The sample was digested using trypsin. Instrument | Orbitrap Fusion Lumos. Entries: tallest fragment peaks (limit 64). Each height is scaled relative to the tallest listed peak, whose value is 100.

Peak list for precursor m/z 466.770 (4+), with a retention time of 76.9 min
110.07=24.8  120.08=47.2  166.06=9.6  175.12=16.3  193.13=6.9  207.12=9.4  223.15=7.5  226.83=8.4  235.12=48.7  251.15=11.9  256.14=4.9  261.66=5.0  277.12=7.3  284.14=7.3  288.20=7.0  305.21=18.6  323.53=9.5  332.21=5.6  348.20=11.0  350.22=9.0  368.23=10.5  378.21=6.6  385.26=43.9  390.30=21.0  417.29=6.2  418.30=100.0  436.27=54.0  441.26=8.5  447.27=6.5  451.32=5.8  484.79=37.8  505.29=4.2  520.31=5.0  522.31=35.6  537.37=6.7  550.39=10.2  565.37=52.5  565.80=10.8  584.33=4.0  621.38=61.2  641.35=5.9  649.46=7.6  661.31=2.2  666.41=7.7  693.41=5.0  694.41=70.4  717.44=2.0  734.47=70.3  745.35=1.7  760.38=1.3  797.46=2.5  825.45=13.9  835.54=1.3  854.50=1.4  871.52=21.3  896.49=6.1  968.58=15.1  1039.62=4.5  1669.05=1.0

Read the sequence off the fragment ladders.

The precursor at m/z 466.770 with charge 4+ has a neutral mass of 1863.051 Da.

Take water plus a proton (19.018) as the start and read the y series from the C-terminus:
y1 175.12: +156.10 = R
y2 288.20: +113.08 = L/I
y3 385.26: +97.06 = P
y4 522.31: +137.05 = H
y5 621.38: +99.07 = V
y6 734.47: +113.09 = L/I
y7 871.52: +137.05 = H
y8 968.58: +97.06 = P
y9 1039.62: +71.04 = A
Step from the final y ion to the whole peptide (MH+): 824.44 = residues left unassigned

Reading the b ions from the N-terminus, with a proton (1.007) as the start:
b1 418.30: +417.29 = L/I with the terminal +304.21
b2 565.37: +147.07 = F
b3 694.41: +129.04 = E
b4 825.45: +131.04 = M
b5 896.49: +71.04 = A

The spectrum is assigned to [TMTpro]-LFEMAPHLVHPLR, calculated mass 1863.051 Da. Caveat: nothing in these steps tells L from I.

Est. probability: 99%
Explained peaks: Imm-H 110.07; Imm-F 120.08; y1 175.12; y3++ 193.13; int(PH-CO) 207.12; int(HL-CO) 223.15; int(PH) 235.12; int(HL) 251.15; y4++ 261.66; int(FE) 277.12; y2 288.20; cleaved tag 305.21; y8+++ 323.53; int(PHL) 348.20; int(HLV) 350.22; y3-NH3 368.23; y3 385.26; a1 390.30; b1 418.30; y7++ 436.27; int(PHLV) 447.27; y8++ 484.79; y4-NH3 505.29; y9++ 520.31; y4 522.31; a2 537.37; b2 565.37; b7++ 565.80; int(PHLVH) 584.33; y5 621.38; y11-H2O++ 641.35; a3 666.41; b3 694.41; y6-NH3 717.44; y6 734.47; a4 797.46; b4 825.45; y7-NH3 854.50; y7 871.52; b5 896.49; y8 968.58; y9 1039.62